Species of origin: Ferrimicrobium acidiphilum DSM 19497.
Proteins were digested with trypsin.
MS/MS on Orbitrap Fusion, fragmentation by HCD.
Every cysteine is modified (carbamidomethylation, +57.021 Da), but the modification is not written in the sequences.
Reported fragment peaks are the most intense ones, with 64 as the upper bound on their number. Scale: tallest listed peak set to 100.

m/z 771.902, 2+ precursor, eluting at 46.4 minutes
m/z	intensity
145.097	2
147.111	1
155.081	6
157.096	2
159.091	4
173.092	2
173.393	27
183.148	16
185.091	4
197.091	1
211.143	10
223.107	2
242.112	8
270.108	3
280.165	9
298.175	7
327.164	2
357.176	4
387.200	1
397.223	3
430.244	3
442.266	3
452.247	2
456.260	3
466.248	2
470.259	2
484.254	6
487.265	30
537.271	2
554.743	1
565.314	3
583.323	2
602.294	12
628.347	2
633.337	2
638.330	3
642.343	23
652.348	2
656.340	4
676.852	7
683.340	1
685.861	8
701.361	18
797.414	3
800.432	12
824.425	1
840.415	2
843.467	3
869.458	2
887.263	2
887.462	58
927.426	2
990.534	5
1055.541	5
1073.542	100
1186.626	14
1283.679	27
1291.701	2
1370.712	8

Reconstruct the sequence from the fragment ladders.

With m/z 771.902 and charge 2+, the precursor has a neutral mass of 1541.789 Da.

y ions, from the C-terminus, starting at water plus a proton (19.018):
y1 147.111: +128.093 = K
y3 430.244: +283.133 = possibly P + W
y4 487.265: +57.021 = G
y5 602.294: +115.029 = D
y6 701.361: +99.067 = V
y7 800.432: +99.071 = V
y8 887.462: +87.030 = S
y9 1073.542: +186.080 = W
y10 1186.626: +113.084 = L/I
y11 1283.679: +97.053 = P
y12 1370.712: +87.033 = S
How far from the last y ion to MH+? 172.08 = possibly A + T

We read the b series from the N-terminus, starting from a proton (1.007):
b2 173.092: +172.085 = possibly A + T
b4 357.176: +184.084 = possibly P + S
b5 470.259: +113.083 = L/I
b6 656.340: +186.081 = W

Partial sequence: [172.085 Da]SPLWSVVDG[283.133 Da]K. Each L may be isoleucine.

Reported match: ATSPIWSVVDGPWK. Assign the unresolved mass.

172.085 Da is AT, whose residues add up to 172.085.
283.133 Da is PW, whose residues add up to 283.132.
The whole peptide comes to 1541.788 Da, against 1541.789 measured.

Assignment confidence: 99%
Peak assignments: 145.097: a2; 147.111: y1; 155.081: b2-H2O; 157.096: internal-SP-CO; 159.091: imm W; 173.092: b2; 183.148: internal-PI-CO; 185.091: internal-SP; 211.143: internal-PI; 242.112: b3-H2O; 270.108: internal-DGP; 280.165: internal-SPI-H2O; 298.175: internal-SPI; 357.176: b4; 387.200: internal-IWS; 397.223: internal-PIW; 430.244: y3; 442.266: a5; 452.247: b5-H2O; 470.259: b5; 484.254: internal-SPIW; 487.265: y4; 537.271: y9++; 583.323: internal-PIWSV; 602.294: y5; 628.347: a6; 633.337: y11-H2O++; 638.330: b6-H2O; 642.343: y11++; 656.340: b6; 676.852: y12-H2O++; 685.861: y12++; 701.361: y6; 800.432: y7; 824.425: b8-H2O; 869.458: y8-H2O; 887.462: y8; 1073.542: y9; 1186.626: y10; 1283.679: y11; 1370.712: y12